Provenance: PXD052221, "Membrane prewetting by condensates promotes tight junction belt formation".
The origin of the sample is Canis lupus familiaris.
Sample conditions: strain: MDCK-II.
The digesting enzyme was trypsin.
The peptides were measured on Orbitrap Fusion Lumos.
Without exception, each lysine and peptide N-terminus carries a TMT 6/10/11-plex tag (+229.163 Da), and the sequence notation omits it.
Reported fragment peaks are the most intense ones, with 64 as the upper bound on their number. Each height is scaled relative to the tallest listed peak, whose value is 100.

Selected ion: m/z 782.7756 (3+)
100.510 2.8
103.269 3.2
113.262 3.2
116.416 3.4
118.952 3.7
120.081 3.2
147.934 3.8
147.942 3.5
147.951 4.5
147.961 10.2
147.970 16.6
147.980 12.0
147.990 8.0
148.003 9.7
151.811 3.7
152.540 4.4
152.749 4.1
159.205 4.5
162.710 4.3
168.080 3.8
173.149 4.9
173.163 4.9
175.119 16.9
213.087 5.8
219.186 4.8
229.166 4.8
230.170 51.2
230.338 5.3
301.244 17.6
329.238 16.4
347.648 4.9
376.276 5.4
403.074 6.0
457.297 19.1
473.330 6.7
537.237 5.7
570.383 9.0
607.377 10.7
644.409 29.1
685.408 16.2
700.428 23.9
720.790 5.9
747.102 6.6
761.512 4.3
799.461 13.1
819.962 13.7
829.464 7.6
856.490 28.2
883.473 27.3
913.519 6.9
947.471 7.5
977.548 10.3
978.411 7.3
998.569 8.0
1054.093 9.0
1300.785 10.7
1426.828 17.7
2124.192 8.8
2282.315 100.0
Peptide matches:
1. VQIDM[Oxidation]DVSKPDLTAALR	0.99
Chemical formula: C96[13C]8H178N24[15N]2O32S | Matched intensity: 45% | Specificity: one end was not made by the enzyme | Order taken from the database: M5-D6, P10-D11, L12-L16
Fragment assignments:
100.510 2.8 (unknown)
103.269 3.2 (unknown)
113.262 3.2 (unknown)
116.416 3.4 (unknown)
118.952 3.7 (unknown)
120.081 3.2 (unknown)
147.934 3.8 (unknown)
147.942 3.5 (unknown)
147.951 4.5 (unknown)
147.961 10.2 (unknown)
147.970 16.6 (unknown)
147.980 12.0 (unknown)
147.990 8.0 (unknown)
148.003 9.7 (unknown)
151.811 3.7 (unknown)
152.540 4.4 (unknown)
152.749 4.1 (unknown)
159.205 4.5 (unknown)
162.710 4.3 (unknown)
168.080 3.8 (unknown)
173.149 4.9 (unknown)
173.163 4.9 (unknown)
175.119 16.9 (y1)
213.087 5.8 (unknown)
219.186 4.8 (unknown)
229.166 4.8 (unknown)
230.170 51.2 (cleaved tag)
230.338 5.3 (unknown)
301.244 17.6 (a1)
329.238 16.4 (b1)
347.648 4.9 (unknown)
376.276 5.4 (unknown)
403.074 6.0 (unknown)
457.297 19.1 (b2)
473.330 6.7 (unknown)
537.237 5.7 (unknown)
570.383 9.0 (b3)
607.377 10.7 (y9^2)
644.409 29.1 (y6)
685.408 16.2 (b4)
700.428 23.9 (y11^2)
720.790 5.9 (unknown)
747.102 6.6 (unknown)
761.512 4.3 (unknown)
799.461 13.1 (unknown)
819.962 13.7 (unknown)
829.464 7.6 (unknown)
856.490 28.2 (y8)
883.473 27.3 (b6-64)
913.519 6.9 (unknown)
947.471 7.5 (b6)
977.548 10.3 (unknown)
978.411 7.3 (unknown)
998.569 8.0 (unknown)
1054.093 9.0 (unknown)
1300.785 10.7 (y10)
1426.828 17.7 (b9-64)
2124.192 8.8 (unknown)
2282.315 100.0 (unknown)